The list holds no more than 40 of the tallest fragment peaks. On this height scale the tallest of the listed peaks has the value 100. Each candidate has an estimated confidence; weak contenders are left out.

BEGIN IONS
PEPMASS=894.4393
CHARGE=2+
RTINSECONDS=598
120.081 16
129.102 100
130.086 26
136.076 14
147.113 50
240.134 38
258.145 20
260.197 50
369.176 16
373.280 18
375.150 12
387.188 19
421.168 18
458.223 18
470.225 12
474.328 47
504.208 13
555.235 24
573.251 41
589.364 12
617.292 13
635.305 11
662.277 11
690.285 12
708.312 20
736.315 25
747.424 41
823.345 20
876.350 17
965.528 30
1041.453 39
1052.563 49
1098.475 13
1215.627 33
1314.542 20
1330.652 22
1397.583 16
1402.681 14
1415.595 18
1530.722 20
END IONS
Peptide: KEEADYSAFGTDTLIK
Posterior probability: 0.99
Lower-ranked matches: none close
Elemental formula: C79H122N18O29; Error: +0.9 ppm; Bond coverage: 12 of 15; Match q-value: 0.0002; Observed mass: 1786.864 Da; Stretches of unproven order: K1-E2, A8-F9, T11-D12
Explained peaks: 129.10 -> y1-H2O+, 260.20 -> y2+, 147.11 -> y1+, 1052.56 -> y10+, 474.33 -> y4+, 747.42 -> y7+, 573.25 -> b5+, 1041.45 -> b9+, 240.13 -> b2-H2O+, 1215.63 -> y11+, 965.53 -> y9+, 130.09 -> y1-NH3+, 736.32 -> b6+, 555.24 -> b5-H2O+, 1330.65 -> y12+, 1314.54 -> b12+, 1530.72 -> y14+, 823.35 -> b7+, 258.15 -> b2+, 387.19 -> b3+, 458.22 -> b4+, 1415.60 -> b13+, 421.17 -> internal FGTD, 373.28 -> y3+, 1397.58 -> b13-H2O+, 369.18 -> b3-H2O+, 120.08 -> imm(F), 136.08 -> imm(Y), 1098.48 -> b10+, 375.15 -> internal GTDT

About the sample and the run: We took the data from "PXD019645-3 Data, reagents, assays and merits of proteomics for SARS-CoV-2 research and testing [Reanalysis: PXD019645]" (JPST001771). The protease used was trypsin. The spectra were recorded on Orbitrap Fusion Lumos.